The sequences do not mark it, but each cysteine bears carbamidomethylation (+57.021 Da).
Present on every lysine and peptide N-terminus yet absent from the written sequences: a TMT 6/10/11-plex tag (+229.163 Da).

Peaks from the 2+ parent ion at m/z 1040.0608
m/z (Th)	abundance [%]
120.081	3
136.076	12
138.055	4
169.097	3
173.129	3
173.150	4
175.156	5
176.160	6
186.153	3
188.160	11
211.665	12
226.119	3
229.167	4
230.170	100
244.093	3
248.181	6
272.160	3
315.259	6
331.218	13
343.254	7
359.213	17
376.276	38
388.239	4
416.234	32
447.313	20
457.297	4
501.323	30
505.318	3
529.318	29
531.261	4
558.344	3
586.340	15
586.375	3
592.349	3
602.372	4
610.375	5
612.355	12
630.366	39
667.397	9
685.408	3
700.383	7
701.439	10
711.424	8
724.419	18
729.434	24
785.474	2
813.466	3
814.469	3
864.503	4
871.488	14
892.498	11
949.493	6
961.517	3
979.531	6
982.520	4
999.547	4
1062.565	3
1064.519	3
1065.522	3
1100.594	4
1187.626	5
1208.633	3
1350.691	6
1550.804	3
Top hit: EGITVYSTQFGGYAK
Conf.: 99%
Runners-up: none in contention
Modified residues: only the fixed ones
Monoisotopic mass: 2078.1090 Da
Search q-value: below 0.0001
Protein match: Heme-binding protein 1 (Hebp1, Q9R257)
Protein positions: 126-140
Species: Mus musculus
Measured neutral mass: 2078.107 Da
Fragment annotation:
y1 376.28
y2 447.31
y3 610.38
y4 667.40
y5 724.42
y6 871.49
y7 999.55
y8 1100.59
y9 1187.63
y10 1350.69
y12 1550.80
b1 359.21
b2 416.23
b3 529.32
b4 630.37
b5 729.43
b6 892.50
b7 979.53
b9 1208.63
y7-NH3 982.52
b4-H2O 612.36
b5-H2O 711.42
b7-H2O 961.52
b8-H2O 1062.57
a1 331.22
a2 388.24
a3 501.32
a4 602.37
a5 701.44
a6 864.50
int. GIT 272.16
immonium F 120.08
immonium Y 136.08
cleaved tag 230.17

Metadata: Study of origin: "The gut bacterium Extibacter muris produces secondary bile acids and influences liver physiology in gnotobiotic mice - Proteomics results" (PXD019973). Taxonomy: Mus musculus. Sample details: material: liver. Digestion was done with trypsin. The instrument in this experiment was Q Exactive HF.